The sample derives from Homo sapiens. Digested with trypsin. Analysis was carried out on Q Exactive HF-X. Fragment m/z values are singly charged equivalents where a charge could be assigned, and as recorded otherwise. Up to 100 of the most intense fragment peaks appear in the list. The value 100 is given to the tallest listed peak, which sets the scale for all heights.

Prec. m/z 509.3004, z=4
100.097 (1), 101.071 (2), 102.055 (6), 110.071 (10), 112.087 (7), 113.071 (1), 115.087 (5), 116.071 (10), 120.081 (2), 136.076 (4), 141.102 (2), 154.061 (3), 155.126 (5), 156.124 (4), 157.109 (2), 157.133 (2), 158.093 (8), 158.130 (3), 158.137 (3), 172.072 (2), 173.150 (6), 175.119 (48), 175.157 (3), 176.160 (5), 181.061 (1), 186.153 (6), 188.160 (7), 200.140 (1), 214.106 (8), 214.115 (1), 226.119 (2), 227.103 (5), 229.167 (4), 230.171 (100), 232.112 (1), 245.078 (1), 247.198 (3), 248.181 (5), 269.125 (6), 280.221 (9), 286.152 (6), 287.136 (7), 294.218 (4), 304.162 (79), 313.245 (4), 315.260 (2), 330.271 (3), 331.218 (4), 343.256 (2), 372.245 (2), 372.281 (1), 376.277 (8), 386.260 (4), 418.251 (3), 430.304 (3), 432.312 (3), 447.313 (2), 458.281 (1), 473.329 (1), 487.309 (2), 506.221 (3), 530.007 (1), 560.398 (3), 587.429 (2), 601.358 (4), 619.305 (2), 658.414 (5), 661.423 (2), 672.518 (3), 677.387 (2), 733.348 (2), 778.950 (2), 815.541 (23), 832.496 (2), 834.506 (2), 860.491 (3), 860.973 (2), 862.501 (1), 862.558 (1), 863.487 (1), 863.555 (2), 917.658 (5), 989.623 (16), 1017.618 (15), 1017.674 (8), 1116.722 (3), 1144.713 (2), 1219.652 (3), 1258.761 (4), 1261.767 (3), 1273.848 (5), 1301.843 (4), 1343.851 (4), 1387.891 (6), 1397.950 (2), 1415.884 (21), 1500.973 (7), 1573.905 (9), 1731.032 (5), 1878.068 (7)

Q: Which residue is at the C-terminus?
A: Arginine (R)

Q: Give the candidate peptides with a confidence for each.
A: [+229.1629]-K[+229.1629]LDK[+229.1629]ENLSDER
Assignment confidence: 99%

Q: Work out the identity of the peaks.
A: 175.119 y1+, 304.162 y2+, 506.221 y4+, 619.305 y5+, 733.348 y6+, 1219.652 y8+, 587.429 b1+, 294.218 b1++, 815.541 b3+, 1301.843 b5+, 1415.884 b6+, 1731.032 b9+, 157.109 y1-H2O+, 158.093 y1-NH3+, 286.152 y2-H2O+, 287.136 y2-NH3+, 672.518 a2+, 1273.848 a5+, 1387.891 a6+, 102.055 imm. E, 112.087 imm. R-NH3, 230.171 intact tag

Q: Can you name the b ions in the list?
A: b1, b3, b5, b6 and b9.